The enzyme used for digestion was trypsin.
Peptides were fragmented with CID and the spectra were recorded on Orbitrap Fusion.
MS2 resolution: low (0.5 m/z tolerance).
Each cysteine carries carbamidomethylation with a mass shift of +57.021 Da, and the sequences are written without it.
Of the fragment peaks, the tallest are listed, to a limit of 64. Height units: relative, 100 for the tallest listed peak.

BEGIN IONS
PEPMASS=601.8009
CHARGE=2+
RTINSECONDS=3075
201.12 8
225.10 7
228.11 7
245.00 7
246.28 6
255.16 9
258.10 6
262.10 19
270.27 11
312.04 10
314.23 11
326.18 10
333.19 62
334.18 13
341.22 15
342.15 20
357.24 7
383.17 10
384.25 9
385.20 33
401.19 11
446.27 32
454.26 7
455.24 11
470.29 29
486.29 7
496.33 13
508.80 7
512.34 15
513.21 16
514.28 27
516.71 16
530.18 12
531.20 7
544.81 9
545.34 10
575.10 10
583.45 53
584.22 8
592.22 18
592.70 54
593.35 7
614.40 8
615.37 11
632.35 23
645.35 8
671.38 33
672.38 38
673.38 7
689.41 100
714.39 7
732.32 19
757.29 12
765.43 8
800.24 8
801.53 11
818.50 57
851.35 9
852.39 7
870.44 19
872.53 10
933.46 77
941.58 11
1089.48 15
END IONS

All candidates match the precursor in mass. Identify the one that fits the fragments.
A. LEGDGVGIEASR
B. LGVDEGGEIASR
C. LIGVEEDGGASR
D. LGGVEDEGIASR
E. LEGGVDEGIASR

B: LGVDEGGEIASR.

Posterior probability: 0.99
Peak annotations:
ion	m/z
y2	262.10
y3	333.19
y4	446.27
y6	632.35
y7	689.41
y8	818.50
y9	933.46
y10²⁺	516.71
y11	1089.48
y11²⁺	545.34
b3	270.27
b4	385.20
b5	514.28
b8	757.29
b9	870.44
b10	941.58
y6-H2O	614.40
y6-NH3	615.37
y7-NH3	672.38
b5-H2O	496.33
a4	357.24
a5	486.29
precursor-H2O²⁺	592.70
y7-NH3+i	673.38